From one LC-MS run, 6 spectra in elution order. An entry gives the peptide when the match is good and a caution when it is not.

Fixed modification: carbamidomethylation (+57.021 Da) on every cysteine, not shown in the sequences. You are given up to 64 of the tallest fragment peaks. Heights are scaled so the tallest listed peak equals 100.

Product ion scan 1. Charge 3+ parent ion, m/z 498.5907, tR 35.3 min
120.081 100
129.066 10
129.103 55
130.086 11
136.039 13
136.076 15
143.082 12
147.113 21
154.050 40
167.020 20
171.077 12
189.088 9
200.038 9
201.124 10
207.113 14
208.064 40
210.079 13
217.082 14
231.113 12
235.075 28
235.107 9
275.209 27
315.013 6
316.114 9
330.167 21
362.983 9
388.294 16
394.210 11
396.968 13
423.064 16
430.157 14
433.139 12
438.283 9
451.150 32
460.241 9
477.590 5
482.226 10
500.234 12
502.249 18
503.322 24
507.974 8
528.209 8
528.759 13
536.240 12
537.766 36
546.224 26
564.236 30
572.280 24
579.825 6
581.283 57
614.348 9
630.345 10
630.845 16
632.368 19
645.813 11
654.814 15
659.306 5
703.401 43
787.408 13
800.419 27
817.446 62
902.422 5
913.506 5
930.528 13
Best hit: SM(ox)TDLLNAEDIKK
ID confidence: firm
Chemical formula: C62H108N16O24S
Monoisotopic mass: 1492.7443 Da
Protein: Parvalbumin alpha (PVALB, P20472)
Organism: Homo sapiens
Order not shown by the fragments: S1-M2
Peak annotations: 817.446 (y7) | 129.103 (y1-18) | 703.401 (y6) | 451.150 (b4) | 564.236 (b5) | 235.075 (b2) | 275.209 (y2) | 800.419 (y7-17) | 546.224 (b5-18) | 503.322 (y4) | 330.167 (internal TDL) | 147.113 (y1) | 632.368 (y5) | 388.294 (y3) | 430.157 (internal NAED) | 930.528 (y8) | 536.240 (a5) | 433.139 (b4-18) | 500.234 (b5-64) | 171.077 (b2-64) | 130.086 (y1-17) | 630.345 (y11(2+)) | 614.348 (y5-18) | 316.114 (internal AED) | 579.825 (y10(2+)) | 913.506 (y8-17) | 659.306 (b6-18)

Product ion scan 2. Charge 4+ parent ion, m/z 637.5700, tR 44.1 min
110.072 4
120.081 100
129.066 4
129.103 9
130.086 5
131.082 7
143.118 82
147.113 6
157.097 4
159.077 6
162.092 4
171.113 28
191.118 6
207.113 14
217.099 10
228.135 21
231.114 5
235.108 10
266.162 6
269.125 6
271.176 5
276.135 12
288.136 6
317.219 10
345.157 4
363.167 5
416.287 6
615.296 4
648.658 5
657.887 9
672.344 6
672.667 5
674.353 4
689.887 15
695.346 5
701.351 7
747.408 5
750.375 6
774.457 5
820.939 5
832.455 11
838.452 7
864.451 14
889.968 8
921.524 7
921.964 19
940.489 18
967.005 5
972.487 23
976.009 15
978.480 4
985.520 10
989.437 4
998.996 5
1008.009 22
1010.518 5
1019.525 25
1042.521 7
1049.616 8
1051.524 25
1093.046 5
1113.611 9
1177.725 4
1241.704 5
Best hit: AVGAFSATDSFDHKKFFQM(ox)VGLK
ID confidence: good
Chemical formula: C117H175N29O33S
Monoisotopic mass: 2546.2628 Da
Protein: Parvalbumin alpha (PVALB, P20472)
Organism: Homo sapiens
Order not shown by the fragments: A1-V2, F17-M19, G21-L22
Peak annotations: 120.081 (imm F) | 143.118 (a2) | 171.113 (b2) | 1019.525 (y18-64(2+)) | 1051.524 (y18(2+)) | 972.487 (y16(2+)) | 1008.009 (y17(2+)) | 228.135 (b3) | 921.964 (y15(2+)) | 940.489 (y16-64(2+)) | 976.009 (y17-64(2+)) | 689.887 (y11(2+)) | 864.451 (y14(2+)) | 207.113 (internal FS-28) | 276.135 (internal FQ) | 832.455 (y14-64(2+)) | 235.108 (internal FS) | 317.219 (y3) | 217.099 (internal FS-18) | 985.520 (y8) | 129.103 (y1-18) | 657.887 (y11-64(2+)) | 1113.611 (y9) | 1049.616 (y9-64) | 889.968 (y15-64(2+)) | 838.452 (y7) | 701.351 (y18(3+)) | 131.082 (internal SA-28) | 921.524 (y8-64) | 1042.521 (y18-18(2+)) | 416.287 (y4) | 147.113 (y1) | 750.375 (y19(3+)) | 266.162 (internal HK) | 672.344 (y17(3+)) | 159.077 (internal SA) | 648.658 (y16(3+)) | 130.086 (y1-17) | 820.939 (y13(2+)) | 363.167 (internal GAFS) | 1241.704 (y10) | 774.457 (y7-64) | 747.408 (y12(2+)) | 998.996 (y17-18(2+)) | 129.066 (internal GA) | 110.072 (imm H) | 157.097 (internal VG) | 674.353 (y6-17)

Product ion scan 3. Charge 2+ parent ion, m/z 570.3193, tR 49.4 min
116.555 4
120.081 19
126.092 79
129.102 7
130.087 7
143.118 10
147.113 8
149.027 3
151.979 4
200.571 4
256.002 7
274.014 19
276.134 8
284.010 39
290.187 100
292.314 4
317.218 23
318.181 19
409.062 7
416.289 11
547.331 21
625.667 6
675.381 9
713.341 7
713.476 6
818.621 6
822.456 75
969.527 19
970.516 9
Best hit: (ac)-KFFQMVGLK
ID confidence: good
Chemical formula: C55H86N12O12S
Monoisotopic mass: 1138.6209 Da
Protein: Parvalbumin alpha (PVALB, P20472)
Organism: Homo sapiens
Order not shown by the fragments: G7-L8
Peak annotations: 290.187 (a2) | 822.456 (y7) | 317.218 (y3) | 547.331 (y5) | 969.527 (y8) | 120.081 (imm F) | 318.181 (b2) | 416.289 (y4) | 143.118 (a1) | 675.381 (y6) | 147.113 (y1) | 276.134 (internal FQ) | 129.102 (y1-18) | 130.087 (y1-17)

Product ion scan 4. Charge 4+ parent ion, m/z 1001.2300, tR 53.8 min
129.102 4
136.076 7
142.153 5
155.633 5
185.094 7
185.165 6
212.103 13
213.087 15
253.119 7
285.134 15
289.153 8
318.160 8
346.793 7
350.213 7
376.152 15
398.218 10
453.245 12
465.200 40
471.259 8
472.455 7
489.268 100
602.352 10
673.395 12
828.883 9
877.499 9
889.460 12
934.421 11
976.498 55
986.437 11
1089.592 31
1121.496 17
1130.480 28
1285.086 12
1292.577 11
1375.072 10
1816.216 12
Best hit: FHINWEDNTEKLEDAESSNPNLQ(deam)SLLSTDALPSASK
ID confidence: tentative
Other candidates: FHINWEDNTEKLEDAESSNPN(deam)LQSLLSTDALPSASK, speculative; FHINWEDNTEKLEDAESSNPNLQSLLSTDALPSASK isolated at M+1, speculative; FHINWEDNTEKLEDAESSN(deam)PNLQSLLSTDALPSASK, speculative
Protein: Histone chaperone ASF1A (ASF1A, Q9Y294)
Organism: Homo sapiens
Peak annotations (first sequence): 489.268 (y5) | 976.498 (y10) | 1089.592 (y11) | 1130.480 (b19(2+)) | 1121.496 (b19-18(2+)) | 285.134 (b2) | 212.103 (internal NP) | 889.460 (y9) | 673.395 (y7) | 986.437 (b16(2+)) | 1292.577 (b22(2+)) | 602.352 (y6) | 398.218 (b3) | 828.883 (b13(2+)) | 471.259 (y5-18) | 185.094 (internal PS) | 129.102 (y1-18)

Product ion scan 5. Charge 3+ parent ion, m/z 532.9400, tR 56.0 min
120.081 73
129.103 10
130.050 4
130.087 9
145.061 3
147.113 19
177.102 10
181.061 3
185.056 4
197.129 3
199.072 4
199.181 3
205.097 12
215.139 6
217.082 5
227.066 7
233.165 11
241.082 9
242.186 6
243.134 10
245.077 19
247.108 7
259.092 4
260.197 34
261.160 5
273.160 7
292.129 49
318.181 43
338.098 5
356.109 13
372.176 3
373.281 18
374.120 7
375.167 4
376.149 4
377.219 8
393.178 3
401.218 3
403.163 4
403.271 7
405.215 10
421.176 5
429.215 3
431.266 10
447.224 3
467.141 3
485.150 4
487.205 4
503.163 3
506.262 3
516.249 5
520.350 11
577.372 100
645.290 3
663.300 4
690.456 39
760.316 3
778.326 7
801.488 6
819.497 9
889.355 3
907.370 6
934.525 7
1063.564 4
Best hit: SGFIEEDELGFILK
ID confidence: good
Chemical formula: C74H113N15O24
Monoisotopic mass: 1595.8083 Da
Protein: Parvalbumin alpha (PVALB, P20472)
Organism: Homo sapiens
Order not shown by the fragments: S1-G2
Peak annotations: 577.372 (y5) | 120.081 (imm F) | 292.129 (b3) | 318.181 (internal GFI) | 690.456 (y6) | 260.197 (y2) | 245.077 (internal ED) | 147.113 (y1) | 373.281 (y3) | 356.109 (internal EED-18) | 205.097 (internal GF) | 520.350 (y4) | 233.165 (internal FI-28) | 129.103 (y1-18) | 431.266 (internal LGFI) | 243.134 (internal IE) | 405.215 (b4) | 177.102 (internal GF-28) | 130.087 (y1-17) | 241.082 (internal EE-18) | 819.497 (y7) | 377.219 (a4) | 227.066 (internal ED-18) | 778.326 (b7) | 934.525 (y8) | 374.120 (internal EED) | 215.139 (internal IE-28) | 801.488 (y7-18) | 242.186 (y2-18) | 907.370 (b8) | 261.160 (internal FI) | 217.082 (internal ED-28) | 516.249 (b5-18) | 487.205 (internal IEED) | 663.300 (b6) | 259.092 (internal EE) | 1063.564 (y9) | 760.316 (b7-18) | 889.355 (b8-18) | 447.224 (internal GFIE) | 145.061 (b2) | 372.176 (internal IEE) | 503.163 (internal EEDE) | 645.290 (b6-18)

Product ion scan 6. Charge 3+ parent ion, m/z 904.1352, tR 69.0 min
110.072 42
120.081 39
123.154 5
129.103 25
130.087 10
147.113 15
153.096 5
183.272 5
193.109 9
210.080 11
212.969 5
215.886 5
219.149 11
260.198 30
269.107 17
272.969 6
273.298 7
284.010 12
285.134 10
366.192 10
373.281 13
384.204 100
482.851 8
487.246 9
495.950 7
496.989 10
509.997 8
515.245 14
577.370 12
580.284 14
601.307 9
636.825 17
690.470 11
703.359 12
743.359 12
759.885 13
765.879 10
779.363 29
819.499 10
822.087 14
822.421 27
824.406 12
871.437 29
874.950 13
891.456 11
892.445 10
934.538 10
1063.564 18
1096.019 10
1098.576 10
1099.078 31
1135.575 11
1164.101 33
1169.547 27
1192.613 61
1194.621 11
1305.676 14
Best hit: VFHMLDKDKSGFIEEDELGFILK
ID confidence: firm
Chemical formula: C125H192N28O37S
Monoisotopic mass: 2709.3724 Da
Protein: Parvalbumin alpha (PVALB, P20472)
Organism: Homo sapiens
Order not shown by the fragments: V1-F2, L5-D6, D8-S10, G11-F12, E17-L18
Peak annotations: 384.204 (b3) | 1192.613 (y10) | 110.072 (imm H) | 120.081 (imm F) | 1164.101 (y20(2+)) | 260.198 (y2) | 871.437 (b7) | 822.421 (y21(3+) M+1) | 1169.547 (b20(2+)) | 129.103 (y1-18) | 1063.564 (y9) | 269.107 (internal HM) | 147.113 (y1) | 1305.676 (y11) | 822.087 (y21(3+)) | 515.245 (b4) | 759.885 (b13(2+)) | 373.281 (y3) | 743.359 (b6) | 824.406 (b14(2+)) | 703.359 (b12(2+)) | 577.370 (y5) | 219.149 (a2) | 934.538 (y8) | 1096.019 (b19(2+)) | 819.499 (y7) | 130.087 (y1-17) | 1098.576 (y19(2+)) | 366.192 (b3-18) | 285.134 (internal FH) | 487.246 (a4) | 601.307 (b10(2+))

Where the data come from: In terms of species, the sample is from Homo sapiens. The peptides come from proteins digested with trypsin. How were the ions fragmented? By HCD.